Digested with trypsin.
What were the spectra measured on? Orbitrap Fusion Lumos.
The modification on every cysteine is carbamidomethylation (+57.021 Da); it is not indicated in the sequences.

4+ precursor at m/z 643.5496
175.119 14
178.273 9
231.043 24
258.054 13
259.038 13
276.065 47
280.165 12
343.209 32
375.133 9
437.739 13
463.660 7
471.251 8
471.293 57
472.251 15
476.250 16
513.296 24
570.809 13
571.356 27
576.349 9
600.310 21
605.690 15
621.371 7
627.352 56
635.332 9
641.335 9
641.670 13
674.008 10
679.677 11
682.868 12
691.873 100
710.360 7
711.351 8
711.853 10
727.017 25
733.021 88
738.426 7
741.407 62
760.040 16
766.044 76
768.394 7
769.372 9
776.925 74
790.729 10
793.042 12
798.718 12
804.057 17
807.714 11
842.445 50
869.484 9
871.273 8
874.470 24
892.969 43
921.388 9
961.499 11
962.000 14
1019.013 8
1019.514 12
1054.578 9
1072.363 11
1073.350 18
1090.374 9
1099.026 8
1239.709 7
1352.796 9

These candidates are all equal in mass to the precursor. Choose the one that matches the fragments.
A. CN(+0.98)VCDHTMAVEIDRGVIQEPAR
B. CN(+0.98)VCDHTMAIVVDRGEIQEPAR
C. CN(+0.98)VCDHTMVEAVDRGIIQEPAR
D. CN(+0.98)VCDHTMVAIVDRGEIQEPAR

Result: A, CN(+0.98)VCDHTMAVEIDRGVIQEPAR. The b and y ions that match come to 23 for A, 19 for B, 17 for C and 18 for D.

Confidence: 99%
Identified fragments:
y1 175.12
b2-H2O 258.05
b2-NH3 259.04
b2 276.07
y3 343.21
b3 375.13
y4 472.25
y9^2+ 513.30
y10^2+ 570.81
y5 600.31
y11^2+ 627.35
y17^3+ 641.34
y17^3+ isotope 641.67
y18^3+ 679.68
y12-H2O^2+ 682.87
y12^2+ 691.87
y19^3+ 733.02
y13^2+ 741.41
y20^3+ 766.04
y14^2+ 776.93
y15^2+ 842.45
y8 869.48
b7-NH3 871.27
y16^2+ 892.97
b16-NH3^2+ 921.39
y17^2+ 961.50
y17^2+ isotope 962.00
y18^2+ 1019.01
y18^2+ isotope 1019.51
b9-H2O 1072.36
b9-NH3 1073.35
b9 1090.37
y19^2+ 1099.03